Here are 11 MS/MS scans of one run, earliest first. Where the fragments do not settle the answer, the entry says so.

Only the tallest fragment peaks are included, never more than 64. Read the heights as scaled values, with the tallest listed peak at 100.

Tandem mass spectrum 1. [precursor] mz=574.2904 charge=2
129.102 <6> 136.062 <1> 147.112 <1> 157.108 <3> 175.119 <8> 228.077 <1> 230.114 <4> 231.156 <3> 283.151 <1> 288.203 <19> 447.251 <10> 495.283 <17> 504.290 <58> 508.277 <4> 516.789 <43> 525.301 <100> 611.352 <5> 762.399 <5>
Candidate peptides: {"RGS(+79.97)RPPEIR": "99%"}
What each peak is:
precursor-H3PO4^2+: 525.301
y2: 288.203
y8-H3PO4^2+: 447.251
y1: 175.119
y5: 611.352
b7-H3PO4: 762.399
y1-H2O: 157.108
b3-H3PO4: 283.151

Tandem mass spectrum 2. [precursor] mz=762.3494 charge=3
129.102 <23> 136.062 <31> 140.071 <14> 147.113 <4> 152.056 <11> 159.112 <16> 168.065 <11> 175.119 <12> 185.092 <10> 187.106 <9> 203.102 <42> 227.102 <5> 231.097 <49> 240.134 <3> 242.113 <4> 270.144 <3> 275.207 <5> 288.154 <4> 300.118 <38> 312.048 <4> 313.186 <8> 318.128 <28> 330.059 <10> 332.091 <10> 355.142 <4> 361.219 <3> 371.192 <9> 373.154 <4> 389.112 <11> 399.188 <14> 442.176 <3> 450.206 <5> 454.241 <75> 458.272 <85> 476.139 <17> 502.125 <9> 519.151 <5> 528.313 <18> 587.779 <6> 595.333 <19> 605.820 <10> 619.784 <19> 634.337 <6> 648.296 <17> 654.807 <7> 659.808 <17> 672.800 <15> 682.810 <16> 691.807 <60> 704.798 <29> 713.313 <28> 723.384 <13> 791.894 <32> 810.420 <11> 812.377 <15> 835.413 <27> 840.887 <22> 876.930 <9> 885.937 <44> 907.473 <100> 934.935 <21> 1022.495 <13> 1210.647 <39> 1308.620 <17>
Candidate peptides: {"TESVTSGPMSPEGSPSKS(+79.97)PSKK": "65%", "TESVTSGPMSPEGSPSKSPS(+79.97)KK": "20%", "another sequence or form": "15%"}
The doubt is over which residue is modified.
What each peak is for the leading candidate:
b2: 231.097
y18-H3PO4^2+: 885.937
a2: 203.102
y12-H3PO4: 1210.647
b3-H2O: 300.118
y16-H3PO4^2+: 791.894
b3: 318.128
y17-H3PO4^2+: 835.413
y1-H2O: 129.102
y16^2+: 840.887
y18^2+: 934.935
y5-H3PO4: 528.313
y12: 1308.620
y15^2+: 812.377
b4-H2O: 399.188
y12-H3PO4^2+: 605.820
internal-PSK: 313.186
y12^2+: 654.807
y2: 275.207
internal-SVT: 288.154
internal-SGPM: 373.154
y1: 147.113
internal-SGP: 242.113
internal-SVT-H2O: 270.144

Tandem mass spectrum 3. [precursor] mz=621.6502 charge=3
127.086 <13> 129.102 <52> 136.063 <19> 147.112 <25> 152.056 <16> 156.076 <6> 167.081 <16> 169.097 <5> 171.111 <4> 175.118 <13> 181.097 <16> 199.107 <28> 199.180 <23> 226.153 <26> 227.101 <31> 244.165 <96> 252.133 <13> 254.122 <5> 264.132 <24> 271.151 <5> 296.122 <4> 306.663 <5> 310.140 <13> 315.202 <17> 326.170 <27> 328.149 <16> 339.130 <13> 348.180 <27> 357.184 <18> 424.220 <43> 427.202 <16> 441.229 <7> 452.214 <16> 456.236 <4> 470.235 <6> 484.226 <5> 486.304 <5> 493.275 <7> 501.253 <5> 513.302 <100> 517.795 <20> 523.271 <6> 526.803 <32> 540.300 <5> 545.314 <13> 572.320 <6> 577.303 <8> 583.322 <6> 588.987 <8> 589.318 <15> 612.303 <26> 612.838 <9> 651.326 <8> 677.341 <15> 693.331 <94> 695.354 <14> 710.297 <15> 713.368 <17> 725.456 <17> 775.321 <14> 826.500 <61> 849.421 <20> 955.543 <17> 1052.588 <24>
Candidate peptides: {"NRSS(+79.97)GKTPETLVPTAPK": "50%", "NRS(+79.97)SGKTPETLVPTAPK": "45%"}
The doubt is over which residue is modified.
What each peak is for the leading candidate:
y5: 513.302
y2: 244.165
y8: 826.500
y1-H2O: 129.102
y10^2+: 526.803
internal-PE: 227.101
internal-TP: 199.107
y2-H2O: 226.153
y1: 147.112
y10: 1052.588
y10-H2O^2+: 517.795
b7-H3PO4^2+: 357.184
y7: 725.456
y3: 315.202
b7-H3PO4: 713.368
y9: 955.543
b4-H3PO4: 427.202
internal-TP-H2O: 181.097
internal-TPE: 328.149
b6: 710.297
precursor-H3PO4^3+ isotope: 589.318
internal-TPE-H2O: 310.140
b11-H3PO4^2+: 577.303
precursor-H3PO4^3+: 588.987
internal-PETL: 441.229
b9-H3PO4^2+: 470.235
b6-H3PO4^2+: 306.663
internal-PETLV: 540.300
b2-NH3: 254.122
b2: 271.151
internal-AP: 169.097
b5-H3PO4: 484.226
internal-TP-CO: 171.111

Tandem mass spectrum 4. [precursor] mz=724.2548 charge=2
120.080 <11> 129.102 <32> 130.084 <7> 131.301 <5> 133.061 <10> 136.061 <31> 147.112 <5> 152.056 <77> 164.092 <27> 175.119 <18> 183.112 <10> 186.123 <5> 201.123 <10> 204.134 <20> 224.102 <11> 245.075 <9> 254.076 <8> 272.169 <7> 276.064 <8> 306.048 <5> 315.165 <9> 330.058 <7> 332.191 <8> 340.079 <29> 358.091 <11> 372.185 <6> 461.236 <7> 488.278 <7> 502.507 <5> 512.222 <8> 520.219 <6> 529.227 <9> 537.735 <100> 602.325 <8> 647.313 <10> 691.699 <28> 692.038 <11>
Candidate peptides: {"DC(+57.02)S(+79.97)PTC(+57.02)WEQGK": "90%", "DC(+57.02)SPT(+79.97)C(+57.02)WEQGK": "5%"}
The doubt is over which residue is modified.
What each peak is for the leading candidate:
y9-H3PO4^2+: 537.735
y1-H2O: 129.102
y2: 204.134
y5: 647.313
y3-NH3: 315.165
b2: 276.064
y3: 332.191
y4: 461.236
y1: 147.112
y2-H2O: 186.123

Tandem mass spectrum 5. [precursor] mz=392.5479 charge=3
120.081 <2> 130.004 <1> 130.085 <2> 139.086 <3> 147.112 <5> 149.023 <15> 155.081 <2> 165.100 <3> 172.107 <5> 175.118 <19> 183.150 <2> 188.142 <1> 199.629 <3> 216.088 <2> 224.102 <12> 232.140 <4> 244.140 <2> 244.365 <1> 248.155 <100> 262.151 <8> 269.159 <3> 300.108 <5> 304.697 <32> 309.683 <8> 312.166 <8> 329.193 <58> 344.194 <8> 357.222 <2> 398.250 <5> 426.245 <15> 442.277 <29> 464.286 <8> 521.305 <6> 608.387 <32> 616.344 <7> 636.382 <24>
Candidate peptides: {"RSLS(+79.97)PILPGR": "99%"}
What each peak is:
y3: 329.193
y4: 442.277
b6-H3PO4: 636.382
y1: 175.118
b4-H3PO4: 426.245
y3-NH3: 312.166
b5-H3PO4^2+: 262.151
y2: 232.140
y3^2+: 165.100
b2: 244.140
b3: 357.222

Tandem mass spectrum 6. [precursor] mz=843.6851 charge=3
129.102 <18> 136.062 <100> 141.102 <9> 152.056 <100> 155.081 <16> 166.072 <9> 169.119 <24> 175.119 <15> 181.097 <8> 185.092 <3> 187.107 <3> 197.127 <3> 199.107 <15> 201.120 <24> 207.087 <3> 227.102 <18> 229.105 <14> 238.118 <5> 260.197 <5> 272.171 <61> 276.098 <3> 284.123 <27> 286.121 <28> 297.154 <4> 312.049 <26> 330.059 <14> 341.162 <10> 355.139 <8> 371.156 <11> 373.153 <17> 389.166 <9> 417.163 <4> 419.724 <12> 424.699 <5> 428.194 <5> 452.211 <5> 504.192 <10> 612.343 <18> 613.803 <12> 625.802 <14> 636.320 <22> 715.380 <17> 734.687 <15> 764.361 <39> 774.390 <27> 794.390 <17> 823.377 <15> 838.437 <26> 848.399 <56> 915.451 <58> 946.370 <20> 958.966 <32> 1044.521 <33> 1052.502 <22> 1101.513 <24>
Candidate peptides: {"MPGMSPANPSLHS(+79.97)PVPDASHS(+79.97)PR": "65%", "MPGMSPANPS(+79.97)LHSPVPDASHS(+79.97)PR": "15%", "MPGMSPANPSLHS(+79.97)PVPDAS(+79.97)HSPR": "10%"}
The doubt is over which residue is modified.
What each peak is for the leading candidate:
y2: 272.171
y8-H3PO4: 848.399
y10-H3PO4: 1044.521
b3: 286.121
internal-PDA: 284.123
y6-H3PO4: 636.320
y8: 946.370
internal-PGMS: 373.153
y1: 175.119
y15-H3PO4^2+: 823.377
b2: 229.105
internal-PDAS: 371.156
b5: 504.192
a4: 389.166
y8-H3PO4^2+: 424.699
b4: 417.163

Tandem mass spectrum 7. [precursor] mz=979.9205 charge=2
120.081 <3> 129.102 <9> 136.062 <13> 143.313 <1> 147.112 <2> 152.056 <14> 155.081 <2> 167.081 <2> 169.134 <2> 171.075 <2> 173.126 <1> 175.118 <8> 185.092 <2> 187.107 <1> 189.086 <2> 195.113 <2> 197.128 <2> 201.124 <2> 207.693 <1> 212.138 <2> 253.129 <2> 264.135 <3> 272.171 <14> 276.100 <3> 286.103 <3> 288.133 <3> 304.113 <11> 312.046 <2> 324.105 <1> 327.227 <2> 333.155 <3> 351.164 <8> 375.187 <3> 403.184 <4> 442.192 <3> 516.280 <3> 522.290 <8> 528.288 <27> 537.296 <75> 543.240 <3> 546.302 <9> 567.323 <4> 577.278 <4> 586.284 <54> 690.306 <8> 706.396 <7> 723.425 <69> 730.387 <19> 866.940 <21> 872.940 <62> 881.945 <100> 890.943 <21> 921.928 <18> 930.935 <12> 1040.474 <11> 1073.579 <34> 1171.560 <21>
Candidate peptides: {"STDVGFT(+79.97)PPSS(+79.97)PPTRPR": "80%", "STDVGFT(+79.97)PPS(+79.97)SPPTRPR": "5%"}
The doubt is over which residue is modified.
What each peak is for the leading candidate:
y10-H3PO4^2+: 537.296
y6: 723.425
y10^2+: 586.284
y10-H3PO4: 1073.579
y10: 1171.560
y2: 272.171
precursor-H3PO4^2+: 930.935
b3: 304.113
y1: 175.118
b7-H3PO4: 690.306
y6-NH3: 706.396
b4: 403.184
y10-H2O^2+: 577.278
Imm-F: 120.081
b3-H2O: 286.103
a4: 375.187
b5-H2O: 442.192
internal-PS: 185.092
b2: 189.086
internal-PS-H2O: 167.081
b2-H2O: 171.075
internal-PP: 195.113

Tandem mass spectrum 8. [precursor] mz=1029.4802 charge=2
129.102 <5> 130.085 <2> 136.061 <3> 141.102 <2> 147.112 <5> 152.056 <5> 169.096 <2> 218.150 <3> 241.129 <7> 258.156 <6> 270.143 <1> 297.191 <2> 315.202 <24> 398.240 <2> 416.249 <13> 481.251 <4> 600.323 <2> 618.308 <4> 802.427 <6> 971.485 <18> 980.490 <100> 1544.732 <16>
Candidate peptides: {"TRPGSFQS(+79.97)LSDALSDTPAK": "30%", "TRPGS(+79.97)FQSLSDALSDTPAK": "30%", "TRPGSFQSLS(+79.97)DALSDTPAK": "25%"}
The doubt is over which residue is modified.
What each peak is for the leading candidate:
precursor-H3PO4^2+: 980.490
y3: 315.202
b15-H3PO4: 1544.732
y4: 416.249
b2-NH3: 241.129
y8: 802.427
b2: 258.156
y1: 147.112
y1-H2O: 129.102
b5-H2O: 481.251
y6: 618.308
y2: 218.150
y3-H2O: 297.191
y4-H2O: 398.240
y1-NH3: 130.085
internal-PA-CO: 141.102
internal-PA: 169.096
internal-TPA: 270.143

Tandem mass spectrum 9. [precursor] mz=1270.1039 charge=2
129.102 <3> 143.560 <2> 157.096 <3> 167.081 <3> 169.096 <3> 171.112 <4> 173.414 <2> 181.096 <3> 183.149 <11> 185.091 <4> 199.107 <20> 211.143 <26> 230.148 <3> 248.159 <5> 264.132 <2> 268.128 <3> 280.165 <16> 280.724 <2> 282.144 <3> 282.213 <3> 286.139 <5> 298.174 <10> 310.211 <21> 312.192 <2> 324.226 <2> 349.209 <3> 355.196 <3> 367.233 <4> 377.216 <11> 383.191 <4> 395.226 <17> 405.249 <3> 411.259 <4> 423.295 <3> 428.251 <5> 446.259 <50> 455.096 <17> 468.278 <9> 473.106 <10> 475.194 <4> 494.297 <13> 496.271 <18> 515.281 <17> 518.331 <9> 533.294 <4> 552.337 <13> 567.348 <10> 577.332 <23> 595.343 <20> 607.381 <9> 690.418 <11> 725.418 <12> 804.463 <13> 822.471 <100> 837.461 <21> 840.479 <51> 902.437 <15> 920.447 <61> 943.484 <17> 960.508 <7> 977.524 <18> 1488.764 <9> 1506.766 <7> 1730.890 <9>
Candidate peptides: {"TPSPLVLEGTIEQSS(+79.97)PPLS(+79.97)PTTK": "65%", "TPSPLVLEGT(+79.97)IEQSSPPLS(+79.97)PTTK": "20%", "TPSPLVLEGTIEQS(+79.97)SPPLS(+79.97)PTTK": "15%"}
The doubt is over which residue is modified.
What each peak is for the leading candidate:
y8-H3PO4: 822.471
y8: 920.447
y4: 446.259
internal-PL: 211.143
b6-H2O: 577.332
b8: 837.461
internal-PLV: 310.211
b6: 595.343
b2: 199.107
b5: 496.271
b10-H2O: 977.524
internal-PSPL: 395.226
y5-H3PO4: 515.281
internal-SPL-H2O: 280.165
y8-H2O: 902.437
internal-PSPLV: 494.297
internal-PLVLE: 552.337
y7-H3PO4: 725.418
internal-PL-CO: 183.149
b7-H2O: 690.418
internal-SPL: 298.174
a6: 567.348
a5: 468.278
internal-PSPLVL: 607.381
y4-H2O: 428.251
y2: 248.159
b3: 286.139
internal-S(+79.97)PPL: 475.194
internal-PS: 185.091
a2: 171.112
b4: 383.191
internal-PLVL: 423.295
y3: 349.209
internal-PSP: 282.144
y2-H2O: 230.148
internal-PS-H2O: 167.081
b3-H2O: 268.128
y1-H2O: 129.102
a4: 355.196
b2-H2O: 181.096
internal-PS-CO: 157.096
internal-PSP-H2O: 264.132

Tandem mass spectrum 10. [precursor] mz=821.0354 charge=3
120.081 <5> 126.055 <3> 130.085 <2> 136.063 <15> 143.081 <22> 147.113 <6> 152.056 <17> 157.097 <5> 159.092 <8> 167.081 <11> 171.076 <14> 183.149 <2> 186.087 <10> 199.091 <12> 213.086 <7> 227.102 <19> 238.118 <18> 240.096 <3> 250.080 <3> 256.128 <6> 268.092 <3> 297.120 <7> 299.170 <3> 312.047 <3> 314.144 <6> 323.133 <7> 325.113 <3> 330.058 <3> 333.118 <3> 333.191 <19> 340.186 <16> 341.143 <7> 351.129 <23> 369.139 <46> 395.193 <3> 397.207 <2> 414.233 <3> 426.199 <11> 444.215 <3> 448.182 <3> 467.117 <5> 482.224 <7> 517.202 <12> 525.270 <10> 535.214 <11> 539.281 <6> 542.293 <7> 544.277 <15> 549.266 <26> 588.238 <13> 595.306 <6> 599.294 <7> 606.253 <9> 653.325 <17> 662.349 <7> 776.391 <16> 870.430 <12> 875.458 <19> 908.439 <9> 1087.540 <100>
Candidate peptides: {"(-17.03)-QSS(+79.97)TPSAPELGQQPDVNISEWK": "35%", "(-17.03)-QSST(+79.97)PSAPELGQQPDVNISEWK": "30%", "(-17.03)-QS(+79.97)STPSAPELGQQPDVNISEWK": "30%"}
The doubt is over which residue is modified.
What each peak is for the leading candidate:
y9: 1087.540
b4-H3PO4: 369.139
y4: 549.266
internal-PE: 227.102
y7: 875.458
y2: 333.191
internal-PSA-H2O: 238.118
internal-PELGQQ: 653.325
internal-PEL: 340.186
y6: 776.391
y9^2+: 544.277
a2: 171.076
y15^2+: 870.430
internal-PDVN: 426.199
internal-GQ: 186.087
Imm-W: 159.092
y5: 662.349
internal-PD: 213.086
y10-H2O^2+: 599.294
internal-PSAPE: 482.224
internal-QPD: 341.143
internal-PSAPEL: 595.306
y1: 147.113
internal-PDVNI: 539.281
internal-PSA: 256.128
internal-GQQ: 314.144
b4: 467.117
internal-VNIS: 414.233
internal-LGQ: 299.170
b3-H3PO4: 268.092
internal-PELG: 397.207
y1-NH3: 130.085

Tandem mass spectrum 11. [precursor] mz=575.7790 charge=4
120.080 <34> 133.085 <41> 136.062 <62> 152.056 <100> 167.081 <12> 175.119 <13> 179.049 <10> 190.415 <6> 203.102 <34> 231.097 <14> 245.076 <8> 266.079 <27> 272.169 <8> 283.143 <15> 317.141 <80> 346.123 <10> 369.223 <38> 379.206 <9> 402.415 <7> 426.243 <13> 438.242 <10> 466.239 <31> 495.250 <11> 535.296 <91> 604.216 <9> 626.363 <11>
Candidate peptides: {"TEDEEFLIQHLLQAPS(+79.97)PPR": "90%"}
What each peak is:
y5-H3PO4: 535.296
y5^2+: 317.141
y3: 369.223
a2: 203.102
Imm-F: 120.080
b2: 231.097
y1: 175.119
b3: 346.123
y4-H3PO4: 438.242
internal-IQH: 379.206
y2: 272.169
internal-ED: 245.076

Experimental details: Species: Homo sapiens. Sample conditions: material: cancer cell line. Peptides were produced with trypsin as the protease. Mass spectrometer used: Q Exactive Plus.